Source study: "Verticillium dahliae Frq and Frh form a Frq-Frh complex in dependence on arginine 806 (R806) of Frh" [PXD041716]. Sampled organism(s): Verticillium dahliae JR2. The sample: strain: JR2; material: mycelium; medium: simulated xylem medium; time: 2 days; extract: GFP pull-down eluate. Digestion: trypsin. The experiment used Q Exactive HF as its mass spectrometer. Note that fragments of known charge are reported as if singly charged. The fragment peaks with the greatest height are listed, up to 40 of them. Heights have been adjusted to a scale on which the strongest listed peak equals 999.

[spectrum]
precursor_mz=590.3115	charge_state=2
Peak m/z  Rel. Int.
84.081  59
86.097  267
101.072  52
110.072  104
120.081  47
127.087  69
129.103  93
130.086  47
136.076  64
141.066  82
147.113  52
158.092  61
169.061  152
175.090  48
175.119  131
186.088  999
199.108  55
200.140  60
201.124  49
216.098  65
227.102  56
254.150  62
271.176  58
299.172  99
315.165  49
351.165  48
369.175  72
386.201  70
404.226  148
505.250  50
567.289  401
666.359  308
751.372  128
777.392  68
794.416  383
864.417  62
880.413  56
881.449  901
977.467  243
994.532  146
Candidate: ANISQVYTQR (confidence 0.99)
Modified residues: none | Precursor error: +3.4 ppm | Matched intensity: 77% | Bonds covered: 7 of 9 | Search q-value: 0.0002 | Source protein: Proteasome alpha-type subunits domain-containing protein (BJF96_g7116, A0A2J8BY29) | Position in protein: 117-126 | Organism: Verticillium dahliae
Identified fragments: 186.088 [b2]; 881.449 [y7]; 567.289 [y4]; 794.416 [y6]; 666.359 [y5]; 86.097 [imm. L/I]; 169.061 [b2-17]; 404.226 [y3]; 994.532 [y8]; 175.119 [y1]; 299.172 [b3]; 369.175 [b4-17]; 386.201 [b4]; 777.392 [y6-17]; 216.098 [int(SQ)]; 136.076 [imm. Y]; 864.417 [y7-17]; 158.092 [a2]; 271.176 [a3]; 101.072 [imm. Q]; 201.124 [int(IS)]; 315.165 [int(NIS)]